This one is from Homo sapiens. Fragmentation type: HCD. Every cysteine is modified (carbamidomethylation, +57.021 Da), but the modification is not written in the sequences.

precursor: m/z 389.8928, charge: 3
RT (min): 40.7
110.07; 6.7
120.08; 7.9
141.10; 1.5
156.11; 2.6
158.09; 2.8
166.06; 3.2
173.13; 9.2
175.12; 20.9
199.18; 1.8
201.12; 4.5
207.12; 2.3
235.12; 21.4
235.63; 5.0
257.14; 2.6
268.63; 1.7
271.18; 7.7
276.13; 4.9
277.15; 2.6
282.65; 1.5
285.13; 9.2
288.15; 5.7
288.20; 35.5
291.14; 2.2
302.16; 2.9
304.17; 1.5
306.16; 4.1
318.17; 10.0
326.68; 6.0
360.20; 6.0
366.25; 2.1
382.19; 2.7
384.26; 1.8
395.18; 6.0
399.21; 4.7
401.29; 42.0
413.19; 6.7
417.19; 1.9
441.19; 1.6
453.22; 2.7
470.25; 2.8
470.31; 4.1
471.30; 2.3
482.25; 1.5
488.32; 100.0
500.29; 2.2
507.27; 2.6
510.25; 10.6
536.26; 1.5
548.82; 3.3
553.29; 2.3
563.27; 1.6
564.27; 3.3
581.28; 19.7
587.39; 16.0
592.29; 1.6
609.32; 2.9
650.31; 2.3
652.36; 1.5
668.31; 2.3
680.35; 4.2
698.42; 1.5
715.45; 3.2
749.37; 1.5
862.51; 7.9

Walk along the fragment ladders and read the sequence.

With m/z 389.8928 and charge 3+, the precursor has a neutral mass of 1166.657 Da.

In the y series, reading runs from the C-terminus and begins at water plus a proton (19.018):
y1 175.12: +156.10 = R
y2 288.20: +113.08 = L/I
y3 401.29: +113.09 = L/I
y4 488.32: +87.03 = S
y5 587.39: +99.07 = V
y6 715.45: +128.06 = Q
y7 862.51: +147.06 = F
From the last y ion to the whole peptide (MH+): 305.15 = a gap, not read here

b-ion series, N-terminus onward, starting at 1.007 (a proton):
b? 306.16: +305.15 = a gap, not read here
b? 453.22: +147.06 = F
b? 581.28: +128.06 = Q
b? 680.35: +99.07 = V

These singly charged ions give only part of the sequence: [305.15 Da]FQVSLLR. L = Leu or Ile.

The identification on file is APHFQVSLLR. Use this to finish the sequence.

305.15 Da is APH, whose residues add up to 305.149.
The whole peptide comes to 1166.656 Da, against 1166.657 measured.

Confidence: very high, 99%
Assigned peaks: 175.12 = y1, 288.20 = y2, 401.29 = y3, 488.32 = y4, 587.39 = y5, 715.45 = y6, 862.51 = y7, 500.29 = y8^2, 548.82 = y9^2, 306.16 = b3, 453.22 = b4, 581.28 = b5, 291.14 = b5^2, 680.35 = b6, 158.09 = y1-NH3, 271.18 = y2-NH3, 384.26 = y3-NH3, 470.31 = y4-H2O, 698.42 = y6-NH3, 563.27 = b5-H2O, 749.37 = b7-H2O, 141.10 = a2, 553.29 = a5, 652.36 = a6, 173.13 = int SL-CO, 201.12 = int SL, 207.12 = int PH-CO, 235.12 = int PH, 257.14 = int HF-CO, 276.13 = int FQ, 285.13 = int HF, 382.19 = int PHF, 413.19 = int HFQ, 510.25 = int PHFQ, 609.32 = int PHFQV, 110.07 = imm(H), 120.08 = imm(F)